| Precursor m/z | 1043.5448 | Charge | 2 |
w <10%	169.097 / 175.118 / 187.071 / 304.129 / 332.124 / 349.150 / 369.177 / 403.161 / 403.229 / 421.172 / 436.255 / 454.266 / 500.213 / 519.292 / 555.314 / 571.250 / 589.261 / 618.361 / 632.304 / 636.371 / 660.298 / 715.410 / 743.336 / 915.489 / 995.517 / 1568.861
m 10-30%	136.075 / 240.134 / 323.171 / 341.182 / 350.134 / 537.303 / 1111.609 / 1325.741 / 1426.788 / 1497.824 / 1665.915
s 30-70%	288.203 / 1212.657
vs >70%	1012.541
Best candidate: Q[Deamidated]GYAPAATITVPAEAAAVDLR - 99%
PTMs: deamidation on Q1
Molecular formula: C92H148N24O31
Calculated mass: 2085.0742 Da
Error: +0.4 ppm
Share of listed intensity explained: 89%
Protein: Trypsin (CUC04_01350, A0A2G9IF22)
Measured neutral mass: 2085.075 Da
Residues whose order the peaks leave open: Q1-G2, A13-E14, A15-V18
Labelled peaks:
* 1012.541 = y10
* 1212.657 = y12
* 288.203 = y2
* 1426.788 = y14
* 1665.915 = y17
* 1325.741 = y13
* 1111.609 = y11
* 240.134 = APA internal
* 136.075 = Y immonium
* 350.134 = b3
* 341.182 = PAAT internal
* 1497.824 = y15
* 332.124 = b3-H2O
* 715.410 = y7
* 169.097 = AP internal
* 403.161 = b4-H2O
* 1568.861 = y16
* 454.266 = PAATI internal
* 571.250 = b6-H2O
* 743.336 = b8-H2O
* 660.298 = b7
* 555.314 = PAATIT internal
* 175.118 = y1
* 421.172 = b4
* 369.177 = PAEA internal
* 632.304 = a7
* 187.071 = b2
* 589.261 = b6
* 403.229 = y3
* 995.517 = y10-NH3
* 915.489 = y9
* 500.213 = b5-H2O

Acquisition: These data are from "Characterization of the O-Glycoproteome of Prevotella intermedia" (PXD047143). The material is from Prevotella intermedia ATCC 25611 = DSM 20706. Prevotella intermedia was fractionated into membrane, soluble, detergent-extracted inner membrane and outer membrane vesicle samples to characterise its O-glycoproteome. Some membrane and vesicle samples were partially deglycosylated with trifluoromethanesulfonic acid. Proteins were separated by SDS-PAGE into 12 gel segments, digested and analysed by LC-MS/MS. Conditions of this sample: strain: ATCC 25611. Digestion was done with trypsin. The mass spectrometer was Orbitrap Fusion Lumos.